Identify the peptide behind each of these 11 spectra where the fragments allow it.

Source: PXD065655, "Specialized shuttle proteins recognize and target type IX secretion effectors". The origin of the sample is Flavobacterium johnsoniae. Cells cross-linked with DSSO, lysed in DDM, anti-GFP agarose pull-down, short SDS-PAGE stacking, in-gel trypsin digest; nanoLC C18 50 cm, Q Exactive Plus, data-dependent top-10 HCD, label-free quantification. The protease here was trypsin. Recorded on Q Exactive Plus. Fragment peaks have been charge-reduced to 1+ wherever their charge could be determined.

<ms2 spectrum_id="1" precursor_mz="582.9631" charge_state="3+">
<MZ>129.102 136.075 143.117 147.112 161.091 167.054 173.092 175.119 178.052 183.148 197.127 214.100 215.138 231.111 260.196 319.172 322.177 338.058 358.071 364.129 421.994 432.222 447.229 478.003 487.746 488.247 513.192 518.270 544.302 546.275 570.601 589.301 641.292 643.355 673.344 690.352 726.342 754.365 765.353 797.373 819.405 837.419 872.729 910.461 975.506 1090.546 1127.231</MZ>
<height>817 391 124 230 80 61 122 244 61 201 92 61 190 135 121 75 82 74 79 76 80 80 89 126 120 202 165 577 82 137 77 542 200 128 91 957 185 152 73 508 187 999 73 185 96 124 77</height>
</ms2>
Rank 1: GVKPNDN[+0.9840]ALFTAAQGSR (0.60); or GVKPN[+0.9840]DNALFTAAQGSR (0.35)
The fragments leave the site open.
Taxon: Flavobacterium johnsoniae
Fragment assignments (best match): a2 (129.102); internal TA (173.092); y1 (175.119); y3 (319.172); y4 (447.229); internal PNDN[+0.9840]A (513.192); y5 (518.270); y6 (589.301); y7 (690.352); b7 (726.342); b8 (797.373); y8-H2O (819.405); y8 (837.419); b9 (910.461)

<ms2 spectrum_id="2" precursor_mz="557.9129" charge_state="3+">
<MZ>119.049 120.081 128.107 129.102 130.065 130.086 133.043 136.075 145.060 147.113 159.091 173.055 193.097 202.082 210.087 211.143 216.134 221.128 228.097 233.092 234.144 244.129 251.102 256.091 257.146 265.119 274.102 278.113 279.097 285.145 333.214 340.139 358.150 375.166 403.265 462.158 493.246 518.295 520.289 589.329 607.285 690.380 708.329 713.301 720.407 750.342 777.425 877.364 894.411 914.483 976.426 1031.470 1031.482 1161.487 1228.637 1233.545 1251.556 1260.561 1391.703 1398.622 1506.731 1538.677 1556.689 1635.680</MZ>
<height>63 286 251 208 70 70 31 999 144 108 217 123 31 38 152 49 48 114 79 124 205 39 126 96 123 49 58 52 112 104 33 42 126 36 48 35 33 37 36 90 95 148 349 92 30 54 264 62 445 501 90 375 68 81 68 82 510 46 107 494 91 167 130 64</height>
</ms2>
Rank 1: N[+0.9840]GTFGYHWTNC[+57.0215]VSK (0.95)
Precursor mass error: +1.3 ppm | Intensity explained: 60% | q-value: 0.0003 | Taxon: Flavobacterium johnsoniae
Fragment assignments: imm(F) (120.081); y1-H2O (129.102); y1-NH3 (130.086); imm(C(cam)) (133.043); imm(Y) (136.075); a2 (145.060); y1 (147.113); imm(W) (159.091); b2 (173.055); y2-H2O (216.134); y2 (234.144); b3-H2O (256.091); b3 (274.102); y3 (333.214); internal GYH (358.150); y4 (493.246); y5 (607.285); y6 (708.329); y12^2 (750.342); y7 (894.411); y8 (1031.470); y10-H2O (1233.545); y10 (1251.556); y11 (1398.622); y13-H2O (1538.677); y13 (1556.689)

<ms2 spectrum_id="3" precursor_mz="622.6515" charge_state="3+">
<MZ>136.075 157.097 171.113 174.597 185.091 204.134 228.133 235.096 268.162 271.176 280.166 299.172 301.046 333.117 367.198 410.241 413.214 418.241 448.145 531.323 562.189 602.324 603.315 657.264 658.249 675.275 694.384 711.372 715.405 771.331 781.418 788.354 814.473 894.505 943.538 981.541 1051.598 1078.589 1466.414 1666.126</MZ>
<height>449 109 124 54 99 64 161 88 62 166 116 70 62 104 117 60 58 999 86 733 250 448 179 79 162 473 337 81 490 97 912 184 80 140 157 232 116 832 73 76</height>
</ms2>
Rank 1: DNW[+31.9898]NILPSLSYIGVSR (0.85)
Precursor mass error: +0.4 ppm | Intensity explained: 71% | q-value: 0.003
Fragment assignments: imm(Y) (136.075); internal GV (157.097); internal IG (171.113); internal PS (185.091); internal NI (228.133); internal NW[+31.9898] (333.117); y4 (418.241); b3 (448.145); y5 (531.323); b4 (562.189); b5-H2O (657.264); b5-NH3 (658.249); b5 (675.275); y6 (694.384); b6-NH3 (771.331); y7 (781.418); b6 (788.354); y8 (894.505); y9 (981.541); y10 (1078.589)

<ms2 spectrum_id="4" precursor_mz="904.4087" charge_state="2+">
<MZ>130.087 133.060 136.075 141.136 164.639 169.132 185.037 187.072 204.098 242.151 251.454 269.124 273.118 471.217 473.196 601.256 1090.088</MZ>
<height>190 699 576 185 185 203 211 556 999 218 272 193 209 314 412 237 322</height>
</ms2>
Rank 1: GTNAEGAVDQASFDAGIAN (0.90)
Precursor mass error: +0.4 ppm | Intensity explained: 56% | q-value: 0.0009 | Taxon: Flavobacterium johnsoniae
Fragment assignments: y1 (133.060); y2-NH3 (187.072); y2 (204.098); internal AGI (242.151); b3 (273.118); b5 (473.196); b7 (601.256)

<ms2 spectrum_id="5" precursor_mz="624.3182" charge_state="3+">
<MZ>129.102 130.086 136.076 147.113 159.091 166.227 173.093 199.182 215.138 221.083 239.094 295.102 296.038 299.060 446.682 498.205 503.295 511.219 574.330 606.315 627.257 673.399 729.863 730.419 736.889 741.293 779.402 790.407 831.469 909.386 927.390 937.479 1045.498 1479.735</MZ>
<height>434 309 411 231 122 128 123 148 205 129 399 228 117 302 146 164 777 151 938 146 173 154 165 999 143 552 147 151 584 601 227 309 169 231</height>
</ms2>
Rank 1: [+42.0106]-HNFGENVSLTGVAGGTIR (0.85)
Precursor mass error: -0.3 ppm | Intensity explained: 53% | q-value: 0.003 | Taxon: Flavobacterium johnsoniae
Fragment assignments: internal LT (215.138); b4 (498.205); y5 (503.295); y6 (574.330); b5 (627.257); y7 (673.399); y8 (730.419); b6 (741.293); y9 (831.469); b8-H2O (909.386); b8 (927.390)

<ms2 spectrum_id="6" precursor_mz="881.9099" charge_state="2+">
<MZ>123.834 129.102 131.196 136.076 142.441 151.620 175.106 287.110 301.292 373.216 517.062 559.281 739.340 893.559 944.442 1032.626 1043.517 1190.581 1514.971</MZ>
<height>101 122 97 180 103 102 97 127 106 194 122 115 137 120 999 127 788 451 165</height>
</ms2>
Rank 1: GTNNWFVGNVN[+0.9840]GETPR (0.75); or GTNNWFVGN[+0.9840]VNGETPR (0.15)
The fragments leave the site open.
Taxon: Flavobacterium johnsoniae
Fragment assignments (best match): y3 (373.216); y5 (559.281); y9 (944.442); y10 (1043.517); y11 (1190.581)

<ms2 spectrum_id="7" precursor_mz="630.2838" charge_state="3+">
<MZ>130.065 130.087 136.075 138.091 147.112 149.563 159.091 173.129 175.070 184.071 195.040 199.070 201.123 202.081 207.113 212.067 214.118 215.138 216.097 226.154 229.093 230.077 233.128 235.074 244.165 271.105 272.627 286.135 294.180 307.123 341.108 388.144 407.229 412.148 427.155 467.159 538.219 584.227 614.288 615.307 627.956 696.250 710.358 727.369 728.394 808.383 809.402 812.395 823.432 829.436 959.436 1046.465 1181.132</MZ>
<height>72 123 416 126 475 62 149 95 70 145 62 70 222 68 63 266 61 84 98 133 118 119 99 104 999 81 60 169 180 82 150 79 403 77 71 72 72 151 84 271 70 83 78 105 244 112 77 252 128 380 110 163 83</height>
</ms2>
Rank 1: NNSEGVELSM[+15.9949]SQW[+3.9949]YPK (0.40)
Fragment assignments: y1-NH3 (130.087); imm(Y) (136.075); y1 (147.112); imm(W) (159.091); internal LS-CO (173.129); internal NS-H2O (184.071); internal LS (201.123); internal NS (202.081); b2-NH3 (212.067); internal SQ (216.097); y2-H2O (226.154); b2 (229.093); internal SM[+15.9949] (235.074); y2 (244.165); internal NSEG (388.144); y3 (407.229); b4-H2O (427.155); b6-NH3 (584.227); y6 (812.395); y7 (959.436); y8 (1046.465)

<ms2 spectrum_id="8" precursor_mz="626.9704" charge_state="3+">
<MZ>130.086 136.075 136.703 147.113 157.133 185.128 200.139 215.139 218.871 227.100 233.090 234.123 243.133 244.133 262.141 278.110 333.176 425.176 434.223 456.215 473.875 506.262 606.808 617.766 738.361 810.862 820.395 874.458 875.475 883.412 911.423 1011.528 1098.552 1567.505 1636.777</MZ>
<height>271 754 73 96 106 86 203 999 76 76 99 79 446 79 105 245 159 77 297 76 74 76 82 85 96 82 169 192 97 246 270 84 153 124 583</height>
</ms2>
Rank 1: KATFFDVSAGMVFN[+0.9840]TDK (0.30); or GINPETKAEAWSFDADK (0.20); or KATFFDVSAGMVFNTDK isolated at M+1 (0.15)
Fragment assignments (best match): y1-NH3 (130.086); y1 (147.113); b2 (200.139); y2-H2O (244.133); y2 (262.141)

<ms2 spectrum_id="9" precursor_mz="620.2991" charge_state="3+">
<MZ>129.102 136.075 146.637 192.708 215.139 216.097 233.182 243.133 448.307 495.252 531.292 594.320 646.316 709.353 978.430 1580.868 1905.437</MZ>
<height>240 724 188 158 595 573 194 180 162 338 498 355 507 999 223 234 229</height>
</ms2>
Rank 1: SQTDNKETFVDVYNAK (0.90)
Precursor mass error: +0.5 ppm | Intensity explained: 50% | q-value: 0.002 | Taxon: Flavobacterium johnsoniae
Fragment assignments: y1-H2O (129.102); imm(Y) (136.075); b2 (216.097); y4 (495.252); y5 (594.320); y6 (709.353)

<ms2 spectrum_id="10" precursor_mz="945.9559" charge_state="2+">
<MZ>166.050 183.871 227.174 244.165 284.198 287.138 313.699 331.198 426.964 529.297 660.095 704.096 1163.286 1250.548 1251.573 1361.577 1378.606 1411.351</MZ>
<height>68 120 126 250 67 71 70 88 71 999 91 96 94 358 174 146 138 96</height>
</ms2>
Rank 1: IITNAQGSC[+57.0215]GC[+57.0215]TVPTSPK (0.90)
Precursor mass error: -0.2 ppm | Intensity explained: 67% | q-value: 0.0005 | Taxon: Flavobacterium johnsoniae
Fragment assignments: b2 (227.174); y2 (244.165); y3 (331.198); y5 (529.297); y12 (1250.548); y13-NH3 (1361.577); y13 (1378.606)

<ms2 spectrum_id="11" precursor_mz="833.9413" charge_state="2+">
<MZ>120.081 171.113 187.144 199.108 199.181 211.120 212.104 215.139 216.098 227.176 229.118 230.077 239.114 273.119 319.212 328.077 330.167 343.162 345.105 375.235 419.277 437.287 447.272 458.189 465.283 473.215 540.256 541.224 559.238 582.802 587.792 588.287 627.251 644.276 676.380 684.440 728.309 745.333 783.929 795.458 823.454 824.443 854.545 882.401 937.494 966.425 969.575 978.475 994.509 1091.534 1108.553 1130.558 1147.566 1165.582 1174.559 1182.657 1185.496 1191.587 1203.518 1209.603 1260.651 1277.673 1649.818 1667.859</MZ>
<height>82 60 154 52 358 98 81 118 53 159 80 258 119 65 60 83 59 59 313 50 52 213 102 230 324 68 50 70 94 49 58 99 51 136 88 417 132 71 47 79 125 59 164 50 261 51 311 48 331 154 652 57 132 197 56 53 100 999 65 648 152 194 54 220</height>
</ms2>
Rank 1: TPNGDNVDGIPVILSR (0.85)
Precursor mass error: -0.3 ppm | Intensity explained: 11% | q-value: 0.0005 | Taxon: Flavobacterium johnsoniae
Fragment assignments: a2 (171.113); b2 (199.108); y3 (375.235); y6 (684.440); y8 (854.545); b10-NH3 (966.425); y9 (969.575)